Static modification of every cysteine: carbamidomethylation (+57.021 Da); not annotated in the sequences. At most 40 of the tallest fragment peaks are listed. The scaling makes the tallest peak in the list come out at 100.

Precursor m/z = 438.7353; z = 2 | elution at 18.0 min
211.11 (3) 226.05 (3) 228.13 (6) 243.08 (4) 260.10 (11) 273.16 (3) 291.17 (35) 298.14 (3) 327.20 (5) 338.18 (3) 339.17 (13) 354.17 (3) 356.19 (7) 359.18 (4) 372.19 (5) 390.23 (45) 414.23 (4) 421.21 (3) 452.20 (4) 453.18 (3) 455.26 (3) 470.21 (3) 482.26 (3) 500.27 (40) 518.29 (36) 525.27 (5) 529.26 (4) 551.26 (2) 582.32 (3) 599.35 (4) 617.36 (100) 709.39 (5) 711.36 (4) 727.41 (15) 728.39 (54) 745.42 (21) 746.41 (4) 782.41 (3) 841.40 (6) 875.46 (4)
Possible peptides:
- MQVQVSGK - 0.99
Calculated monoisotopic mass: 875.4535 Da
Error: +2.9 ppm
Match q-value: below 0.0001
Protein: Ribosome hibernation promoting factor (hpf, A0A0H3CE34)
Protein's organism: Caulobacter vibrioides
Neutral mass: 875.456 Da
Peaks accounted for:
mz,ion
228.13,internal QV
243.08,b2-NH3
260.10,b2
273.16,y3-H2O
291.17,y3
327.20,internal VQV
356.19,internal QVQ
359.18,b3
372.19,internal QVSG
390.23,y4
414.23,internal VQVS
455.26,internal QVQV
470.21,b4-NH3
518.29,y5
599.35,y6-H2O
617.36,y6
727.41,y7-H2O
728.39,y7-NH3
745.42,y7

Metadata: The sample is from Caulobacter vibrioides NA1000. Conditions of this sample: strain: NA1000; material: whole cells. The proteins had been digested by trypsin. Instrument used: timsTOF Pro.